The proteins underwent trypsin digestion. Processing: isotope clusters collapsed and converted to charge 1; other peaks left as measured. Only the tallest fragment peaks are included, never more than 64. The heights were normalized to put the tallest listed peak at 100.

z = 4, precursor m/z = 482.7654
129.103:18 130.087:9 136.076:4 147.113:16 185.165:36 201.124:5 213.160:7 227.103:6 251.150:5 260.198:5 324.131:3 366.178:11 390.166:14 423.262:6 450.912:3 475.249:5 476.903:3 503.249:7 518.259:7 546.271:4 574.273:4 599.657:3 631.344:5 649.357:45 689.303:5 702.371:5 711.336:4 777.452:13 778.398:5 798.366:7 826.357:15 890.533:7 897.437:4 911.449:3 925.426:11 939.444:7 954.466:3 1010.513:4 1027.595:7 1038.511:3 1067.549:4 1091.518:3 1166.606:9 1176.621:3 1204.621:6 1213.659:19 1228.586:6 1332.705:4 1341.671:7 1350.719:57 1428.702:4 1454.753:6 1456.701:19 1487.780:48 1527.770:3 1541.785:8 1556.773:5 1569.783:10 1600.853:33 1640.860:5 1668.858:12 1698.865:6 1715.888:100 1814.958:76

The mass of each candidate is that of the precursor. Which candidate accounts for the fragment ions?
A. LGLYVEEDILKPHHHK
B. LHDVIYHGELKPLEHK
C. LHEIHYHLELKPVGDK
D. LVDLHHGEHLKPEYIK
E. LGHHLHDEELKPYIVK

D fits best.

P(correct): 99%
Labelled peaks: 147.113 is y1; 260.198 is y2; 423.262 is y3; 649.357 is y5; 777.452 is y6; 890.533 is y7; 1027.595 is y8; 1213.659 is y10; 1350.719 is y11; 450.912 is y11+++; 1487.780 is y12; 1600.853 is y13; 1715.888 is y14; 1814.958 is y15; 213.160 is b2; 1038.511 is b9; 1668.858 is b14; 129.103 is y1-H2O; 130.087 is y1-NH3; 631.344 is y5-H2O; 1332.705 is y11-H2O; 1698.865 is y14-NH3; 185.165 is a2; 1010.513 is a9; 1640.860 is a14; 227.103 is internal PE; 251.150 is internal LH; 324.131 is internal HGE; 366.178 is internal DLH; 390.166 is internal PEY; 503.249 is internal PEYI; 518.259 is internal KPEY; 136.076 is imm(Y)